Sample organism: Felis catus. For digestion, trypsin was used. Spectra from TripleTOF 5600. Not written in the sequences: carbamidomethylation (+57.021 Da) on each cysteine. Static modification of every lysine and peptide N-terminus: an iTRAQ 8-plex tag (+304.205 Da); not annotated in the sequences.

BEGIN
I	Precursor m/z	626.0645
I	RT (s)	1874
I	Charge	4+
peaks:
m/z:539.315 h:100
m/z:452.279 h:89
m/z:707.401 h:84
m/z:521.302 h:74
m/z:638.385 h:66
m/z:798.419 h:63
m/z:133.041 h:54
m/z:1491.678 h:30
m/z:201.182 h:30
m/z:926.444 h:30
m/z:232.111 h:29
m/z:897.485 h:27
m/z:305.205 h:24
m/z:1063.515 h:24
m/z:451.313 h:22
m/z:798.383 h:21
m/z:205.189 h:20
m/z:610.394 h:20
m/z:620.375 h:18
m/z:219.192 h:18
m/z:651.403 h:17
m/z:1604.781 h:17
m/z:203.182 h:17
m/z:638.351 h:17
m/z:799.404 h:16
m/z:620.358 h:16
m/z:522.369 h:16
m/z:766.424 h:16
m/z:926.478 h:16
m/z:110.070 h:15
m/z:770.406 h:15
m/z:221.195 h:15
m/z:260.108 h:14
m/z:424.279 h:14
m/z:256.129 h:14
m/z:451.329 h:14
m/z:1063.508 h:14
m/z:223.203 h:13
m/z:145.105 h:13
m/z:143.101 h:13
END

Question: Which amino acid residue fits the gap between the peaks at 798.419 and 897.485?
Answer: A difference of 99.066 is observed; it matches valine (V), residue mass 99.068.

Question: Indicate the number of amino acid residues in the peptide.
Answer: It has 16 residues.

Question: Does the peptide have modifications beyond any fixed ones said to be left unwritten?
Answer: None to report.

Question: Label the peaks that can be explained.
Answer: 539.315 [b2]; 452.279 [b1]; 521.302 [b2-H2O]; 638.385 [b3]; 798.419 [b4]; 1491.678 [y10]; 926.444 [y5]; 232.111 [int. VC-CO]; 897.485 [b5]; 1063.515 [y6]; 451.313 [y1]; 610.394 [a3]; 620.375 [b3-H2O]; 651.403 [y3]; 1604.781 [y11]; 766.424 [y4]; 110.070 [H immonium]; 260.108 [int. VC]; 424.279 [a1]

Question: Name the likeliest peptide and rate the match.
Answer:
1. FSVCVLGDQQHCDEAK | almost certain, 99%

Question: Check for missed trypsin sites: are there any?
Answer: Count: 0.

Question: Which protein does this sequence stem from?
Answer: Ribosomal protein (RPL10A, A0ABI8AAZ4), residues 36 to 51.